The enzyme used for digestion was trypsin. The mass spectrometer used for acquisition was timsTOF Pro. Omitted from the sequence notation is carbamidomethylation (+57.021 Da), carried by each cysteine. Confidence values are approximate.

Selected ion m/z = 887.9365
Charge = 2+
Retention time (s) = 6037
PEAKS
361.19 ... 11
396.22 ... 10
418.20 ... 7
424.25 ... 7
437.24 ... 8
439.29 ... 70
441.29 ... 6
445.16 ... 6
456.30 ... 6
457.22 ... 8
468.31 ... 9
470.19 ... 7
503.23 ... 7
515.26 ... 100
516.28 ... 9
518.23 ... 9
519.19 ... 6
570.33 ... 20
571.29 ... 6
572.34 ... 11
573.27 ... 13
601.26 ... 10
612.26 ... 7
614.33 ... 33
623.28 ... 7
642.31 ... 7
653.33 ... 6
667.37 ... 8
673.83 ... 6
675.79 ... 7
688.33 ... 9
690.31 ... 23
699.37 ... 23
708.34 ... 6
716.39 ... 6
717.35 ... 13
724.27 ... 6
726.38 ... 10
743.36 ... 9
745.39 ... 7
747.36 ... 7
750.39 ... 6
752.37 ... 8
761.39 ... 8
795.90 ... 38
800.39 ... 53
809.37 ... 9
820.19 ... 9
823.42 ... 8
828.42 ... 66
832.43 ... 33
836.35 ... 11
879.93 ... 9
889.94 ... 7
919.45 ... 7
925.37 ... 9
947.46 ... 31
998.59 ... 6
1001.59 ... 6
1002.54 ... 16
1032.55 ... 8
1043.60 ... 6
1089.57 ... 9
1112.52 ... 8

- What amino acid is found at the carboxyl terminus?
  Arginine, R.

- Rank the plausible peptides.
  (+42.01)-ALVLMEEFGEVPGEGR [0.99]

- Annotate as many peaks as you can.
  361.19 (y3), 418.20 (y4), 439.29 (b4), 515.26 (y5), 570.33 (b5), 614.33 (y6), 699.37 (b6), 743.36 (y7), 800.39 (y8), 828.42 (b7), 947.46 (y9)

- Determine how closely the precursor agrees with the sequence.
  Calculated m/z 887.9376 implies an error of -1.3 ppm.

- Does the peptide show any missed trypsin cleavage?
  No site was missed.

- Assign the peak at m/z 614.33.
  The ion y6 accounts for m/z 614.33: the last 6 residues (VPGEGR), charge 1+.

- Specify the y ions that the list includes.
  y3, y4, y5, y6, y7, y8 and y9.